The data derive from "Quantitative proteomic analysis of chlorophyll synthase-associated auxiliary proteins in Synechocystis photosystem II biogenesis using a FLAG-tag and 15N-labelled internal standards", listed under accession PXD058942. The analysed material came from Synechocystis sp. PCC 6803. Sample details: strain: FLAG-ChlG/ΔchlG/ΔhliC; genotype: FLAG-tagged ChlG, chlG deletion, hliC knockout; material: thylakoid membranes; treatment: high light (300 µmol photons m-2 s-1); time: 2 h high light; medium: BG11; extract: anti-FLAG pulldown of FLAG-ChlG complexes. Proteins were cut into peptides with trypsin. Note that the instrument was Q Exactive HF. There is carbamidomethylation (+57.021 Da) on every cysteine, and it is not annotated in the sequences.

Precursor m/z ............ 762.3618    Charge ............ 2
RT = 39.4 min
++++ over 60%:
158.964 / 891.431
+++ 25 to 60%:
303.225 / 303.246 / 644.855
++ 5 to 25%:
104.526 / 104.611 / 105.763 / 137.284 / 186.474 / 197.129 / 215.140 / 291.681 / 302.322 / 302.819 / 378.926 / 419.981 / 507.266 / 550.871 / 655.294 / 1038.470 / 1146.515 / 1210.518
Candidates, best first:
1. LTVGDM(+15.99)PTGEGGFAR, fairly high
Elemental formula: C64H102N18O23S; Precursor mass error: +0.3 ppm; Intensity explained: 37%; Bond coverage: 5 of 14; Protein match: Sll1940 protein (sll1940, P73080); Protein positions: 57-71; Taxon: Synechocystis sp.; Neutral mass: 1522.709 Da; Order not shown by the fragments: L1-T2, G4-D5, P7-E10, G11-R15
Annotation: 197.129 = b2-H2O, 215.140 = b2, 507.266 = y5, 655.294 = y13^2, 891.431 = y9, 1038.470 = y10, 1146.515 = y12-CH4SO, 1210.518 = y12